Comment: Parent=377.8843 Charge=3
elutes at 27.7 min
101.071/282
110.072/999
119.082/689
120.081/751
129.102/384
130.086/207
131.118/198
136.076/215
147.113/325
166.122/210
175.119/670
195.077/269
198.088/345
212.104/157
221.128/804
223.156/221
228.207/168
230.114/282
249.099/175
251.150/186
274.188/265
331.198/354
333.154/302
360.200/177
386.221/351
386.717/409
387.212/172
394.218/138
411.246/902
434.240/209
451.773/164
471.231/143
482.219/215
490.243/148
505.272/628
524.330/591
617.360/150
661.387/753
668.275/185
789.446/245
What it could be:
* TQIQHIHVR | 99%
Modifications: none
Formula: C49H82N18O13
Calculated monoisotopic mass: 1130.6309 Da
Precursor error: +0.2 ppm
Intensity explained: 47%
Measured neutral mass: 1130.631 Da
Residues the ladder does not order: T1-Q2
Peak annotations:
101.07 → imm(Q)
110.07 → imm(H)
175.12 → y1
212.10 → b2-18
223.16 → HI-28 internal
230.11 → b2
251.15 → HI internal
274.19 → y2
331.20 → y5^2
386.72 → y6-17^2
394.22 → y3-17
411.25 → y3
451.77 → y7^2
524.33 → y4
661.39 → y5
789.45 → y6

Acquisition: Peptides were produced with trypsin as the protease. The instrument was Q Exactive, and the fragmentation method was HCD.